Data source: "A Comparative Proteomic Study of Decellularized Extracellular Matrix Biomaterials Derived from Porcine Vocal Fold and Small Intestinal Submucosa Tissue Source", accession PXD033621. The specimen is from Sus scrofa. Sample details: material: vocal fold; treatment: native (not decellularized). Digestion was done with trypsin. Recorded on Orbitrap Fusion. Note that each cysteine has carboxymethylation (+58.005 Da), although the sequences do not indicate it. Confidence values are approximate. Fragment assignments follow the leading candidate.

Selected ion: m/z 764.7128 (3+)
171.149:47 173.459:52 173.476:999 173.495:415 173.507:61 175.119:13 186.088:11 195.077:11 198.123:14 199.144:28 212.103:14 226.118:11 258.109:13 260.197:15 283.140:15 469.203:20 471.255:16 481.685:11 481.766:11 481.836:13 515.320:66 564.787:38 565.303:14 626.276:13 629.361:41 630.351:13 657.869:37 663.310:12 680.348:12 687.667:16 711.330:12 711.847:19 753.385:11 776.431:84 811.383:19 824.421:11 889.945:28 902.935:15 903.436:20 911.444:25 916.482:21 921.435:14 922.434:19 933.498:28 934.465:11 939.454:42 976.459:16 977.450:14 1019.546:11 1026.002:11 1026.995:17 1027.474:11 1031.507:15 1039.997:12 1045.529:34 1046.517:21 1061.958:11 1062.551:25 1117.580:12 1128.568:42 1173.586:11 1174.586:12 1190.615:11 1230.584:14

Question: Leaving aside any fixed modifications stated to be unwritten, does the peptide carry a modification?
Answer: Yes, namely citrullination on R14.

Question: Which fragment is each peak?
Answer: 171.149 (a2) | 199.144 (b2) | 260.197 (y2) | 283.140 (int. PAN) | 469.203 (int. PANAD) | 471.255 (b5) | 515.320 (y5) | 629.361 (y6) | 753.385 (b8) | 776.431 (y7) | 824.421 (b9) | 902.935 (y16-NH3 2+) | 903.436 (y16-NH3 2+ isotope) | 911.444 (y16 2+) | 916.482 (y8-NH3) | 921.435 (b10-H2O) | 922.434 (b10-NH3) | 939.454 (b10) | 1045.529 (y9-NH3) | 1062.551 (y9) | 1173.586 (y10-NH3) | 1174.586 (y10-NH3 isotope) | 1190.615 (y10) | 1230.584 (b12)

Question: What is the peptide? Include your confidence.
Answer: VVANSPANADYQER[+0.9840]FNPSALK
Confidence in the match: probable, 90%
Alternatives: -

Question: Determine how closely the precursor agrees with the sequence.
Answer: Calculated m/z 764.7134 implies an error of -0.7 ppm.